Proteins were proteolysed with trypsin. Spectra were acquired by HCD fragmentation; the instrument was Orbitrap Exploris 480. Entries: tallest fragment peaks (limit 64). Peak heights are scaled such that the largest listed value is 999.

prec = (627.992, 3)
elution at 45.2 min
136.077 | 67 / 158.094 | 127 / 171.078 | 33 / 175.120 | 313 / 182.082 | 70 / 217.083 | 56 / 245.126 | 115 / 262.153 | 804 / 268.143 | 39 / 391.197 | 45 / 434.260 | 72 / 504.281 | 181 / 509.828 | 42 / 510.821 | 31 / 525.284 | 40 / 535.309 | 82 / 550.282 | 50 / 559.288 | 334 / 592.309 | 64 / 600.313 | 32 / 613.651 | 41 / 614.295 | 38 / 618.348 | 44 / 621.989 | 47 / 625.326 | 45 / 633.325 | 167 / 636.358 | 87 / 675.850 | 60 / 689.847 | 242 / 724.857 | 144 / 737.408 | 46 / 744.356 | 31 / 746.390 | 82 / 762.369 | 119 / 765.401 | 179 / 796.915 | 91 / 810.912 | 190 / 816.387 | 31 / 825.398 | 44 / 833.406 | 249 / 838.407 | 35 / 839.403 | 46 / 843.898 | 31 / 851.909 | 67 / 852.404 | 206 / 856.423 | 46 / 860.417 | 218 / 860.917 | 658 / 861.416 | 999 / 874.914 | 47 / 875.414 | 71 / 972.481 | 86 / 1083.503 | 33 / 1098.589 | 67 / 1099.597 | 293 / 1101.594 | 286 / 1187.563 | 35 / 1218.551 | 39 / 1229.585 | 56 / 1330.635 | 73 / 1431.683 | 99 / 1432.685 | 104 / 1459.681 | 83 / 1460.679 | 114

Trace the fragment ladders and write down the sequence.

Precursor neutral mass is 1880.954 Da (m/z 627.992, charge state 3+).

y series, reading in from the C-terminus, initial value water plus a proton (19.018):
y1 175.120: +156.102 = R
y2 262.153: +87.033 = S
y3 391.197: +129.044 = E
y4 504.281: +113.084 = L/I
y5 633.325: +129.044 = E
y6 762.369: +129.044 = E
y7 833.406: +71.037 = A
Spacing between the final y ion and MH+: 1048.56 = unidentified residues

The b ions, taken from the N-terminus, build up from a proton (1.007):
b1 434.260: +433.253 = E with the terminal +304.21
b2 535.309: +101.049 = T
b3 636.358: +101.049 = T
b4 765.401: +129.043 = E

From b 765.401, y 833.406 and the neutral mass: 284.16 = tentatively Q + R, order unknown

What the steps support is (tmtpro)-ETTE<284.16>AEELESR; they leave the rest open. L = Leu or Ile.

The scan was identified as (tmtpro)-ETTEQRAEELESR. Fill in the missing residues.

QR accounts for the 284.16 gap (calc. 284.160).
Whole peptide: calculated 1880.940 Da, measured 1880.954.

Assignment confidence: secure, 99%
Identified fragments:
| m/z | ion |
|---|---|
| 158.094 | y1-NH3 |
| 175.120 | y1 |
| 217.083 | internal ES |
| 245.126 | y2-NH3 |
| 262.153 | y2 |
| 391.197 | y3 |
| 434.260 | b1 |
| 504.281 | y4 |
| 525.284 | b6^2 |
| 535.309 | b2 |
| 550.282 | y9-H2O^2 |
| 559.288 | y9^2 |
| 618.348 | b3-H2O |
| 621.989 | prec-H2O^3 |
| 625.326 | b8^2 |
| 633.325 | y5 |
| 636.358 | b3 |
| 689.847 | b9^2 |
| 724.857 | y12^2 |
| 737.408 | a4 |
| 744.356 | y6-H2O |
| 746.390 | b10^2 |
| 762.369 | y6 |
| 765.401 | b4 |
| 810.912 | b11^2 |
| 816.387 | y7-NH3 |
| 833.406 | y7 |
| 972.481 | y8-NH3 |
| 1229.585 | y10-NH3 |
| 1330.635 | y11-NH3 |
| 1431.683 | y12-NH3 |
| 1432.685 | y12-NH3 M+1 |